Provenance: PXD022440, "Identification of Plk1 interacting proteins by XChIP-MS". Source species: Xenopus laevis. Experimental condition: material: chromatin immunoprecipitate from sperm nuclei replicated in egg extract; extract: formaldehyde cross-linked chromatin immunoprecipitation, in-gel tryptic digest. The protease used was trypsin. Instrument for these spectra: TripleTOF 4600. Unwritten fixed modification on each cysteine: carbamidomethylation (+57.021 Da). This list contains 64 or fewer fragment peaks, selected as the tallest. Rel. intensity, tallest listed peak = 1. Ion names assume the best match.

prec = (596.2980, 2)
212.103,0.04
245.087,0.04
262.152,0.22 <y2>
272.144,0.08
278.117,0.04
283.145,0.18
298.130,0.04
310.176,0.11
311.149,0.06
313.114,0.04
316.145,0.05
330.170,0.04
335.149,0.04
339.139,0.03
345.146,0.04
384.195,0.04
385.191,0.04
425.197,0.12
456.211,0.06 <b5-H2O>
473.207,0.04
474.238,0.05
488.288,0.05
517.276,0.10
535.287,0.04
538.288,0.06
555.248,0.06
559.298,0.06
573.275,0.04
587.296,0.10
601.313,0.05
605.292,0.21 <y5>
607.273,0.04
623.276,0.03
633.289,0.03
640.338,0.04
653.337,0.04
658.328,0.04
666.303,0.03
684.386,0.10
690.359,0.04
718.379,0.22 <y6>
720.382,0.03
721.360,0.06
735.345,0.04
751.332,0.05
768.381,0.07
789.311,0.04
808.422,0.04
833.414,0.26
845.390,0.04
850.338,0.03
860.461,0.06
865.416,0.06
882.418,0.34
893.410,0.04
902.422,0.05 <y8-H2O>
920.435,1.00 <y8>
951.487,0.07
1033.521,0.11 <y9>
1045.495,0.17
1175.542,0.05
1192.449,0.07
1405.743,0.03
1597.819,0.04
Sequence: SAISDIEVDSR, 99%
PTMs: none; Molecular formula: C48H82N14O21; Calculated mass: 1190.5779 Da; Mass error: +3.0 ppm; Bonds covered: 5 of 10; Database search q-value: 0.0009; Observed mass: 1190.581 Da